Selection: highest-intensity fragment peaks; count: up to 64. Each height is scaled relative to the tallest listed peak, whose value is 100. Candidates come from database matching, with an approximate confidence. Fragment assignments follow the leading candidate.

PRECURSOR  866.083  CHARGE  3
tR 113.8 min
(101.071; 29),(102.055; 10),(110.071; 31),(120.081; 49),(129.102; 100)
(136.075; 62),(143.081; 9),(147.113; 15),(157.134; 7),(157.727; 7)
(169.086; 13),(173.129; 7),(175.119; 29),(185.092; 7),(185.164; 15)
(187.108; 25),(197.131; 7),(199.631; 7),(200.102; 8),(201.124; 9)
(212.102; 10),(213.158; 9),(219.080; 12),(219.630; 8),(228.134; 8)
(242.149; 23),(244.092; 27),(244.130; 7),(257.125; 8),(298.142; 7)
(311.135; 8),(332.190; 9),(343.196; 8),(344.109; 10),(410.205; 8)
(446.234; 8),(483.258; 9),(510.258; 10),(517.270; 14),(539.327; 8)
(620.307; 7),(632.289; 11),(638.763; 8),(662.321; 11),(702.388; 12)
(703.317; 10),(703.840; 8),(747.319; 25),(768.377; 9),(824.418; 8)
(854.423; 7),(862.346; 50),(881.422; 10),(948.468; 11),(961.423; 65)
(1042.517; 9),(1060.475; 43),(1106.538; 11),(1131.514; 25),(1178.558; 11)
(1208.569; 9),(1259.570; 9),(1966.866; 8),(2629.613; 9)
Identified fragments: 101.071 Q immonium, 120.081 F immonium, 129.102 y1-18, 136.075 Y immonium, 147.113 y1, 187.108 a2, 200.102 int(QA), 201.124 y2-17, 242.149 int(LQ), 244.092 int(DQ), 311.135 int(FY), 332.190 y3, 343.196 b3, 446.234 y4, 517.270 y5, 632.289 y6, 747.319 y7, 768.377 b13(2+), 862.346 y8, 961.423 y9, 1060.475 y10, 1131.514 y11, 1208.569 b10, 1259.570 y12
Suggested sequence: DVKQFYDQALQQAVVDDDANNAK picked at isotope +1
How sure: 90%
Mods: none; Theoretical neutral mass: 2594.2249 Da; Intensity explained: 62%; Bonds covered: 13 of 22; Protein: CD81 antigen (CD81, P60033); Protein positions: 122-144; Precursor neutral mass: 2595.227 Da (M+1 peak)

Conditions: The sample is from Homo sapiens. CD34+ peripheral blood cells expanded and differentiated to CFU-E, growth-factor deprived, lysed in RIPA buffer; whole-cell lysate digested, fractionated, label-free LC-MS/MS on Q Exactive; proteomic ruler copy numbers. Experimental condition: strain: primary erythroid progenitor (CFU-E) cells; material: whole cell lysate; clinical group: healthy donor; treatment: unstimulated, growth factor deprived; method: label-free LC-MS/MS, Q Exactive. Digestion: trypsin. For these spectra the fragmentation method was HCD.